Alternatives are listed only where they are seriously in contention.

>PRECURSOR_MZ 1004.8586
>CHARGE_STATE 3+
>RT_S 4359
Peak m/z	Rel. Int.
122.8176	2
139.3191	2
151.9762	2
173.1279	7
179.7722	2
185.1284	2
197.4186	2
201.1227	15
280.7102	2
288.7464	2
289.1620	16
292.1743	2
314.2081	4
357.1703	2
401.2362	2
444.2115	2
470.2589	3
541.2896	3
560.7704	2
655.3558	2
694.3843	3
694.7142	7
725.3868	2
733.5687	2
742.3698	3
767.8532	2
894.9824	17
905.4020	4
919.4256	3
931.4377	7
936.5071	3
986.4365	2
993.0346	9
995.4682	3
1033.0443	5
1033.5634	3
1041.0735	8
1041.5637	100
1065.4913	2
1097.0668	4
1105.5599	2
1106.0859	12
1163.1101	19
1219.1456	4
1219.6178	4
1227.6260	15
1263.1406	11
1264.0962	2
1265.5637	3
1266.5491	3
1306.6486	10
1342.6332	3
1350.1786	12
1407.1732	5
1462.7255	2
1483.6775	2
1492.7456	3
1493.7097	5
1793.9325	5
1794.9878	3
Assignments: 289.16 -> y2 +NR, 742.37 -> y6, 894.98 -> y15++, 993.03 -> y17++ +PV, 1041.56 -> y18++ +P, 1106.09 -> y19++ +E, 1163.11 -> y20++ +N, 1227.63 -> y21++ +E, 1263.14 -> y22++ +A, 1306.65 -> y23++ +S, 1350.18 -> y24++ +S, 201.12 -> b2 +SL, 314.21 -> b3 +L, 401.24 -> b4 +S, 931.44 -> b9, 1462.73 -> y12-NH3, 1033.04 -> y18-NH3++, 1097.07 -> y19-H2O++, 470.26 -> b5-H2O, 541.29 -> b6-H2O, 173.13 -> a2
Matches:
* SLLSSAENEPPVPLVSNWRPPQPIN(+0.98)NR, 0.85
* SLLSSAENEPPVPLVSNWRPPQ(+0.98)PINNR, 0.05
Mods: deamidation on N25
Matched intensity: 71%
Backbone bonds with an ion: 12 of 26
Protein's organism: Homo sapiens

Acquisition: Sample organism: Homo sapiens. Peptides were generated by digestion with trypsin. How were the ions fragmented? By HCD.